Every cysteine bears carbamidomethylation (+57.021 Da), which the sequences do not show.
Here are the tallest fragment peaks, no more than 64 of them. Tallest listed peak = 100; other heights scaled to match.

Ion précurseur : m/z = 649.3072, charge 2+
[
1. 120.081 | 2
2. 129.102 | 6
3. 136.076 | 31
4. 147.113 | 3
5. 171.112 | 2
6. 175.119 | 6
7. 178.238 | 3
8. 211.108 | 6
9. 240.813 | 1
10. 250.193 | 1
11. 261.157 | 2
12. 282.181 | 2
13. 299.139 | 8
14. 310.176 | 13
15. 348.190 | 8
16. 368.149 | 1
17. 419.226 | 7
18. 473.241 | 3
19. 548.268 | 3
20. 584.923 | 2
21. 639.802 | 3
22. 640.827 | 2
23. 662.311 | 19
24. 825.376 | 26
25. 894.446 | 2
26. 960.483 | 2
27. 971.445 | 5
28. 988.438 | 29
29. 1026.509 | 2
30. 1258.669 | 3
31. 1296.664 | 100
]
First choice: IN[-17.0265]VYYNEASGGK (moderate)
Interpreted peaks:
y1-H2O: 129.102
immonium Y: 136.076
y1: 147.113
b2: 211.108
y3: 261.157
a3: 282.181
b3: 310.176
y4: 348.190
y5: 419.226
b4: 473.241
y6: 548.268
y7: 662.311
y8: 825.376
y9: 988.438

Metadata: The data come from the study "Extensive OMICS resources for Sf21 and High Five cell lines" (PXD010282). The study covers Spodoptera frugiperda and Trichoplusia ni. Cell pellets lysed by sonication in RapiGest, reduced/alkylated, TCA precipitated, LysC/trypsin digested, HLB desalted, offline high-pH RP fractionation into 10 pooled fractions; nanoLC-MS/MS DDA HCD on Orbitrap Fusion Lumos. Experimental condition: strain: High Five; material: cells; extract: tryptic peptides, high pH reversed-phase prefractionated; method: MaxQuant Andromeda peak list, HCD FTMS. Cleavage enzyme: trypsin. Peaks come from MaxQuant's processed lists, in which most multiply charged fragments are given as 1+.